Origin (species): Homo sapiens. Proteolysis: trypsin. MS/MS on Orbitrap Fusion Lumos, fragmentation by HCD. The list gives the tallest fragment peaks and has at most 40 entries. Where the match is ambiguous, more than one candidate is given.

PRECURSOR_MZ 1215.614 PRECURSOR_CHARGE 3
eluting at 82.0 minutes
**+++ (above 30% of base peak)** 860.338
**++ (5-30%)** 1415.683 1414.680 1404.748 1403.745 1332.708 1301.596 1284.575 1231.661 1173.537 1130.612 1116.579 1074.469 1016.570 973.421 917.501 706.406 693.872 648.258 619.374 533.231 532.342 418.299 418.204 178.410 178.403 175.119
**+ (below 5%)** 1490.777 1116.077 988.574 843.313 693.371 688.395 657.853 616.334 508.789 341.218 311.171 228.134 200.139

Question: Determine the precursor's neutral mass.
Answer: Using (m/z − 1.00728) × 3, the mass is 3643.820 Da.

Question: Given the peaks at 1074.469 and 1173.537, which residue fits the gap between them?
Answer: The peaks are 99.068 apart, matching valine (V) with residue mass 99.068.

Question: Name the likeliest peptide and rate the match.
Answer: (tmtpro)-INSSPNVNTTASGVEDLNIIQVTIPDDDNER, probability 99%

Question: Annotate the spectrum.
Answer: 175.119 (y1+); 200.139 (internal-LN-CO); 228.134 (internal-LN); 311.171 (internal-PNV); 341.218 (internal-LNI); 418.204 (y3+); 418.299 (b1+); 532.342 (b2+); 533.231 (y4+); 619.374 (b3+); 648.258 (y5+); 688.395 (b4-H2O+); 706.406 (b4+); 843.313 (y7-NH3+); 860.338 (y7+); 917.501 (b6+); 973.421 (y8+); 988.574 (a7+); 1016.570 (b7+); 1074.469 (y9+); 1130.612 (b8+); 1173.537 (y10+); 1231.661 (b9+); 1284.575 (y11-NH3+); 1301.596 (y11+); 1332.708 (b10+); 1403.745 (b11+); 1404.748 (b11+ 13C); 1414.680 (y12+); 1415.683 (y12+ 13C); 1490.777 (b12+)

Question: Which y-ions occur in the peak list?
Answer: y1, y3, y4, y5, y7, y8, y9, y10, y11 and y12.